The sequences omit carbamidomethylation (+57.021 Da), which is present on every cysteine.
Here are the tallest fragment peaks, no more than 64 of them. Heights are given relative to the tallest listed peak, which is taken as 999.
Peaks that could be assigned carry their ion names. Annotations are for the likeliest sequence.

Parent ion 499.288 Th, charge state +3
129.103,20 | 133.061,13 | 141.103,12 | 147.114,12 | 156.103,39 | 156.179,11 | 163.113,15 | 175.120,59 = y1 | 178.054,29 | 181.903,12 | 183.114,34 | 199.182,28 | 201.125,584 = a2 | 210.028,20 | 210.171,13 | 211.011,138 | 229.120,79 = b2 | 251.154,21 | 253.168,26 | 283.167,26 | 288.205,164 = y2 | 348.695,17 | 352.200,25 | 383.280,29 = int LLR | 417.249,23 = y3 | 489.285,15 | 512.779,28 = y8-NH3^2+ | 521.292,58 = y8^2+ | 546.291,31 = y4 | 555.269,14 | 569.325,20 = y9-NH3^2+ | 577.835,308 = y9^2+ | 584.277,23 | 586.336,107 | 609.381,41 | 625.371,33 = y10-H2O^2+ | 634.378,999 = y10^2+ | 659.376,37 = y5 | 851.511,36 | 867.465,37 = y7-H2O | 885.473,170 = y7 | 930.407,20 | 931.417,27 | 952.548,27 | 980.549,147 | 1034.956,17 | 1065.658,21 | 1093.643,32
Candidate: DILLRPELEELR
Probability: 99%
Elemental formula: C66H114N18O21
Precursor neutral mass: 1494.842 Da

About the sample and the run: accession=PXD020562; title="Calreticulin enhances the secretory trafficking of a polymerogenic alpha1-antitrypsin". The biological material was derived from Homo sapiens. The sample: strain: Huh7.5; material: hepatoma cells; treatment: transfected with eYFP-ATZ; extract: GFP-Trap pull-down of eYFP-ATZ. Peptides were generated by digestion with trypsin. Fragmentation method: HCD.